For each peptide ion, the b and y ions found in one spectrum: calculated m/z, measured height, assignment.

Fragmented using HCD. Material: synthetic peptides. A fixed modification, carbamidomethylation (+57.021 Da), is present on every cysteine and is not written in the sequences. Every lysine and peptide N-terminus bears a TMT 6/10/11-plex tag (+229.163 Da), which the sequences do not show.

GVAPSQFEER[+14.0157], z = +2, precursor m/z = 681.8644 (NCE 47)
BEGIN PEAKS
{189.135, 96.0%} y1
{287.192, 85.0%} b1
{318.177, 43.0%} y2
{386.260, 77.0%} b2
{447.220, 4.0%} y3
{457.297, 100.0%} b3
{554.350, 4.0%} b4
{594.288, 4.0%} y4
{641.382, 19.0%} b5
{769.441, 16.0%} b6
{809.379, 2.0%} y6
{906.432, 5.0%} y7
{977.469, 2.0%} y8
END PEAKS

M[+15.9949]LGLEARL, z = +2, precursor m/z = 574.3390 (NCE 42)
BEGIN PEAKS
{132.102, 8.0%} y1
{288.203, 8.0%} y2
{359.240, 100.0%} y3
{377.206, 14.0%} b1
{488.283, 6.0%} y4
{490.290, 3.0%} b2
{508.792, 2.0%} b7^2
{547.311, 14.0%} b3
{601.367, 4.0%} y5
{658.388, 41.0%} y6
{660.395, 9.0%} b4
{771.472, 18.0%} y7
{789.438, 7.0%} b5
END PEAKS

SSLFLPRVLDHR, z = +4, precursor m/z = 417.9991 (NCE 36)
BEGIN PEAKS
{156.593, 2.0%} y2^2
{175.119, 30.0%} y1
{298.175, 2.0%} y7^3
{312.178, 100.0%} y2
{317.202, 16.0%} b1
{404.234, 67.0%} b2
{427.205, 2.0%} y3
{446.759, 23.0%} y7^2
{503.301, 7.0%} y8^2
{515.816, 2.0%} b7^2
{517.318, 53.0%} b3
{540.289, 2.0%} y4
{576.835, 6.0%} y9^2
{639.357, 4.0%} y5
{664.387, 23.0%} b4
END PEAKS

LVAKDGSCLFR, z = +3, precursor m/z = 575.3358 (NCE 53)
BEGIN PEAKS
{175.119, 100.0%} y1
{322.187, 14.0%} y2
{343.254, 92.0%} b1
{435.271, 9.0%} y3
{435.812, 10.0%} b4^2
{442.323, 48.0%} b2
{493.326, 21.0%} b5^2
{513.360, 22.0%} b3
{521.837, 8.0%} b6^2
{565.353, 4.0%} b7^2
{595.302, 5.0%} y4
{682.334, 2.0%} y5
{739.356, 32.0%} y6
{854.383, 4.0%} y7
END PEAKS

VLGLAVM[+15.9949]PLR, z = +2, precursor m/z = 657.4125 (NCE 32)
BEGIN PEAKS
{175.119, 50.0%} y1
{329.239, 100.0%} b1
{385.256, 19.0%} y3
{442.323, 48.0%} b2
{499.344, 21.0%} b3
{532.291, 3.0%} y4
{612.428, 35.0%} b4
{631.360, 4.0%} y5
{683.465, 60.0%} b5
{702.397, 10.0%} y6
{782.534, 60.0%} b6
{815.481, 6.0%} y7
{872.502, 24.0%} y8
{929.569, 36.0%} b7
{985.586, 45.0%} y9
{1139.706, 7.0%} b9
END PEAKS

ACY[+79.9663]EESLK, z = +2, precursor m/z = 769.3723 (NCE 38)
BEGIN PEAKS
{301.207, 64.0%} b1
{376.276, 100.0%} y1
{461.238, 29.0%} b2
{489.360, 33.0%} y2
{576.392, 51.0%} y3
{704.268, 13.0%} b3
{705.434, 29.0%} y4
{833.310, 24.0%} b4
{834.477, 23.0%} y5
{962.353, 35.0%} b5
{1049.385, 18.0%} b6
{1077.507, 11.0%} y6
{1162.469, 14.0%} b7
{1237.537, 15.0%} y7
END PEAKS

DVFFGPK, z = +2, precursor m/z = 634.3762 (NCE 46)
BEGIN PEAKS
{345.197, 100.0%} b1
{376.276, 13.0%} y1
{444.266, 38.0%} b2
{473.328, 19.0%} y2
{530.350, 19.0%} y3
{591.334, 24.0%} b3
{677.418, 8.0%} y4
{738.402, 6.0%} b4
{795.424, 3.0%} b5
{824.487, 2.0%} y5
END PEAKS

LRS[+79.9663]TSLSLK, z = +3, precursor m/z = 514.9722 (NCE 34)
BEGIN PEAKS
{245.184, 4.0%} y2^2
{250.181, 26.0%} b2^2
{333.681, 43.0%} b3^2
{376.276, 65.0%} y1
{384.204, 6.0%} b4^2
{427.720, 19.0%} b5^2
{484.262, 8.0%} b6^2
{489.360, 51.0%} y2
{527.778, 6.0%} b7^2
{576.392, 100.0%} y3
{689.476, 36.0%} y4
{776.508, 16.0%} y5
{877.556, 19.0%} y6
END PEAKS

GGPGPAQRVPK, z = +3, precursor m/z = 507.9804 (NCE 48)
BEGIN PEAKS
{237.168, 7.0%} y2^2
{287.192, 15.0%} b1
{344.213, 29.0%} b2
{376.276, 37.0%} y1
{428.782, 2.0%} y5^2
{441.266, 4.0%} b3
{473.328, 95.0%} y2
{475.772, 19.0%} b8^2
{498.287, 100.0%} b4
{512.827, 3.0%} y7^2
{541.338, 2.0%} y8^2
{572.397, 10.0%} y3
{589.864, 3.0%} y9^2
{595.340, 2.0%} b5
{618.375, 5.0%} y10^2
{666.377, 20.0%} b6
{794.436, 10.0%} b7
END PEAKS